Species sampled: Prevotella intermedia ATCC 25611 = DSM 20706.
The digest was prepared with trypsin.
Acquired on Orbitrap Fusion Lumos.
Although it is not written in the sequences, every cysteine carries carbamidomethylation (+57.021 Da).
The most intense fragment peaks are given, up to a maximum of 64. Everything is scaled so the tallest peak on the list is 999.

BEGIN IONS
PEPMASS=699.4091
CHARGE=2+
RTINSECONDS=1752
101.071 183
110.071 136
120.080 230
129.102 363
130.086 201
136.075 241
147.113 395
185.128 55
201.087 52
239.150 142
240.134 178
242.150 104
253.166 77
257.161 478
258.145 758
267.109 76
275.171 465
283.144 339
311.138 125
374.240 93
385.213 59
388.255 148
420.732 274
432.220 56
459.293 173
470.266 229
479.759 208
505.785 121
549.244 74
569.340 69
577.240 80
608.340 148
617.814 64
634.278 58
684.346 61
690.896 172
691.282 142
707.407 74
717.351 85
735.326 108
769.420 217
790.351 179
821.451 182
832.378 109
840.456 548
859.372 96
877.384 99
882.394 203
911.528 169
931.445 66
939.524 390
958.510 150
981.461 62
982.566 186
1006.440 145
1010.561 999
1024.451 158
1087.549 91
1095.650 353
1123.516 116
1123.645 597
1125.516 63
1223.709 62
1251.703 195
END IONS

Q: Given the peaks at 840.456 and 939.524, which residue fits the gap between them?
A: Subtraction gives 99.068, which matches the residue mass of valine (V) (99.068).

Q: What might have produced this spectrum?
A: IRVAEAEAVAIQK
Assignment confidence: high

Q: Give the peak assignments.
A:
147.113	y1
275.171	y2
388.255	y3
459.293	y4
958.510	y9
479.759	y9²⁺
569.340	b5
769.420	b7
385.213	b7²⁺
840.456	b8
420.732	b8²⁺
939.524	b9
470.266	b9²⁺
1010.561	b10
505.785	b10²⁺
1123.645	b11
1251.703	b12
129.102	y1-H2O
130.086	y1-NH3
257.161	y2-H2O
258.145	y2-NH3
253.166	b2-NH3
911.528	a9
982.566	a10
1095.650	a11
1223.709	a12
690.896	p-NH3²⁺
185.128	int(AI)
201.087	int(AE)
242.150	int(IQ)
101.071	immonium Q
Probably mixed in: YFEHNVSFVQK (2+), giving b2 311.138, y3 374.240, b4 577.240, y5 608.340, b5 691.282, y6 707.407, b6 790.351, y7 821.451, b7 877.384, b8 1024.451, y9 1087.549, b9 1123.516